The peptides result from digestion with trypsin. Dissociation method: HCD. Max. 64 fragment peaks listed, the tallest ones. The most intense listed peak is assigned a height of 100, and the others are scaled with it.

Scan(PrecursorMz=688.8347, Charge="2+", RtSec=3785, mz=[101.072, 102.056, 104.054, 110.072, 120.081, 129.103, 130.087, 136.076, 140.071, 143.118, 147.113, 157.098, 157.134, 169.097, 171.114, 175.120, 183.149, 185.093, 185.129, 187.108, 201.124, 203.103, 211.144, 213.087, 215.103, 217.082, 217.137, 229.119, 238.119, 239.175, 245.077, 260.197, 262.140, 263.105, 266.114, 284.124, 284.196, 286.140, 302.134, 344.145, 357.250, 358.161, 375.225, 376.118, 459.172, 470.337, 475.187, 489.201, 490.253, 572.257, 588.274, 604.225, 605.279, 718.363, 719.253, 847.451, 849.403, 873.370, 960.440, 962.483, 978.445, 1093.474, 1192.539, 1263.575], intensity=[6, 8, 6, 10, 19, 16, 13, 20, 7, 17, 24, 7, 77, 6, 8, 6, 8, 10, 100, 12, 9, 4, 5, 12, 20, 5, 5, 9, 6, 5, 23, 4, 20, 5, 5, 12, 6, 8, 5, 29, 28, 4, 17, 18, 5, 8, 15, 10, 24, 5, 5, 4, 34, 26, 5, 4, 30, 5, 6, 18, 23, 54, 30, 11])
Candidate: LAVDEMIDDLDK [0.99]
Formula: C58H97N13O23S | Precursor mass error: +0.5 ppm | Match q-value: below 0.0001 | Observed mass: 1375.655 Da
Fragment ions:
b(2): 185.129
a(2): 157.134
y(9): 1093.474
y(5): 605.279
y(7): 849.403
y(10): 1192.539
int. VDE: 344.145
y(6): 718.363
y(4): 490.253
y(1): 147.113
y(8): 978.445
int. DE: 245.077
int. VD: 215.103
y(2): 262.140
int. DEM: 376.118
y(3): 375.225
int. AV-28: 143.118
y(1)-18: 129.103
int. VDEM: 475.187
y(1)-17: 130.087
int. VD-28: 187.108
y(11): 1263.575
int. DEMI: 489.201
int. ID: 229.119
int. ID-28: 201.124
int. AV: 171.114
Imm-E: 102.056
int. AVD: 286.140
Imm-M: 104.054
b(3): 284.196
y(8)-18: 960.440
int. DDLD: 459.172
int. DE-28: 217.082
Apparently also in the isolation window: ETALDDFDLPIK/2 at m/z 688.85, with y(2) 260.197, b(3) 302.134, y(3) 357.250, y(4) 470.337, y(8) 962.483